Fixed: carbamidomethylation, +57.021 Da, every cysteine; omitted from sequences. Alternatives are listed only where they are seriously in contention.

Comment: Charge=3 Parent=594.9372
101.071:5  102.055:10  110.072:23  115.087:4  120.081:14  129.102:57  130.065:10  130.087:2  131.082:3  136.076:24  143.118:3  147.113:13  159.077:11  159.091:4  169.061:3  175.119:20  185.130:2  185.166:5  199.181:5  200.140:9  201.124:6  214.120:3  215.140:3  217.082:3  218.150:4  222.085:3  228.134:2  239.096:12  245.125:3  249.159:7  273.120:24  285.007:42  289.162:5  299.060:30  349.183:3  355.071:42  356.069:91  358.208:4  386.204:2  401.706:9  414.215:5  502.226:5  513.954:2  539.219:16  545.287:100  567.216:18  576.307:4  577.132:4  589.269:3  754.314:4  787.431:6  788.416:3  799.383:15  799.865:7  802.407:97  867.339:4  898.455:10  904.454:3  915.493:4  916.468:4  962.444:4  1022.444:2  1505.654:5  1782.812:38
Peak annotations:
- y1, 175.119
- y4, 545.287
- y7, 787.431
- y8, 916.468
- b3, 414.215
- b4, 567.216
- b6, 867.339
- y8-H2O, 898.455
- a2, 249.159
- a4, 539.219
- precursor-NH3^3, 589.269
- precursor, 1782.812
- immonium E, 102.055
- immonium H, 110.072
- immonium Y, 136.076
- immonium W, 159.091
Sequence: IYHEWNEGGKPCLR plus an aluminium ion in place of three protons (+23.958 Da), site not determined
Confidence: tentative
Measured neutral mass: 1781.790 Da

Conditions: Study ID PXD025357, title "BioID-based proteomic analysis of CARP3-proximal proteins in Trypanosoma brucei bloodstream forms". The sample comes from Trypanosoma brucei. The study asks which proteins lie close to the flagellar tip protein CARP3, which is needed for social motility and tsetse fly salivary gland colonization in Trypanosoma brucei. Conditions of this sample: material: cells; time: bloodstream form. Peptides were generated by digestion with trypsin. Analysis was carried out on Q Exactive. Where isotope peaks gave a fragment's charge, it was converted to its singly charged m/z.